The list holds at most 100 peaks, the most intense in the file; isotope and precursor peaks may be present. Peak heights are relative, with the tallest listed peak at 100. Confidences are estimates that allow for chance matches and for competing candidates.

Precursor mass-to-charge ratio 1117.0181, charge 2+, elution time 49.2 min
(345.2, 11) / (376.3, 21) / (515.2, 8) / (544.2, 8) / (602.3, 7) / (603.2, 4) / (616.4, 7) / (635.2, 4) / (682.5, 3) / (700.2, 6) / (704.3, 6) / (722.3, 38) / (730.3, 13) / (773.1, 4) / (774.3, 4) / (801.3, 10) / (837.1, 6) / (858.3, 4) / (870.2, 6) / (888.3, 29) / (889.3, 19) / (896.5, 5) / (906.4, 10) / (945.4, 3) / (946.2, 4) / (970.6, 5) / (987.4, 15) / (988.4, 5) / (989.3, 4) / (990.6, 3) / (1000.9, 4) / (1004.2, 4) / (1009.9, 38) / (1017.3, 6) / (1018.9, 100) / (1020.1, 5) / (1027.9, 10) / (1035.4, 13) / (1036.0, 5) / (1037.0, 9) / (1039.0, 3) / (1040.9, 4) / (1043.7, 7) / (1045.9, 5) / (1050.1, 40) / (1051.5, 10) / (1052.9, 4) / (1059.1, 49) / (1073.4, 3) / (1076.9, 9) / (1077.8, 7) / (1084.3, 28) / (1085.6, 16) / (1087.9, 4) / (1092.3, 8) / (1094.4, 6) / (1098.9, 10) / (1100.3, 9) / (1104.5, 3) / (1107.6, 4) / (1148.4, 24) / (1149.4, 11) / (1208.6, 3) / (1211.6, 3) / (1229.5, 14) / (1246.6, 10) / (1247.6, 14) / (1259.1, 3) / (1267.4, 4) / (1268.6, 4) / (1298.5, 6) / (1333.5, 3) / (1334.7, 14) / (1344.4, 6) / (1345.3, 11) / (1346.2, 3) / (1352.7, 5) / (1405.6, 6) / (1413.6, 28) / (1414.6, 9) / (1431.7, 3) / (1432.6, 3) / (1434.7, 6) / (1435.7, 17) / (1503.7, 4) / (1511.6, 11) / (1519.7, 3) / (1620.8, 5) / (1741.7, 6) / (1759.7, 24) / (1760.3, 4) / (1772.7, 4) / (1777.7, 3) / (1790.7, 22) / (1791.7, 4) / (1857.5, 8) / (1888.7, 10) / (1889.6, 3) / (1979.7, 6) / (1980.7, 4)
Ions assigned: 376.3 = y1 +K[TMT6plex] | 635.2 = y4 +GSD | 722.3 = y5 +S | 1004.2 = y7 +S[Phospho]D | 1246.6 = y9 +LE | 1503.7 = y12 +AGE | 1888.7 = y16 | 345.2 = b1 +[TMT6plex]-D | 515.2 = b3 +GL | 616.4 = b4 +T | 730.3 = b5 +N | 801.3 = b6 +A | 858.3 = b7 +G | 987.4 = b8 +E | 1229.5 = b10 +LE | 1511.6 = b12 +S[Phospho]D | 1857.5 = b16 | 704.3 = y5-H2O | 906.4 = y7-H3PO4 | 1035.4 = y8-H3PO4 | 1148.4 = y9-H3PO4 | 1334.7 = y11-H3PO4 | 1405.6 = y12-H3PO4 | 1519.7 = y13-H3PO4 | 1620.8 = y14-H3PO4 | 1790.7 = y16-H3PO4 | 1211.6 = b10-H2O | 1298.5 = b11-H3PO4 | 1413.6 = b12-H3PO4 | 1759.7 = b16-H3PO4 | 988.4 = b8 iso1 | 1149.4 = y9-H3PO4 iso1 | 1414.6 = b12-H3PO4 iso1 | 1791.7 = y16-H3PO4 iso1 | 1889.6 = y16 iso1
Call: [TMT6plex]-DGLTNAGELES[Phospho]DSGSDK[TMT6plex]
Confidence: 98%
PTMs: a TMT 6/10/11-plex tag on the N-terminus, phosphorylation on S11 and a TMT 6/10/11-plex tag on K17
Molecular formula: C82[13C]8H148N21[15N]2O40P
Precursor mass error: +0.7 ppm
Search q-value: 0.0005
Protein match: Polycomb complex protein BMI-1 (BMI1, P35226)
Precursor neutral mass: 2232.022 Da
Residues whose order the peaks leave open: G2-L3, L9-E10, S11-D12, G14-D16

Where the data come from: The sample comes from Homo sapiens. The proteins were cleaved with trypsin. Measured on Orbitrap Fusion Lumos (CID). Fragments were measured at unit resolution, so match them within 0.5 m/z.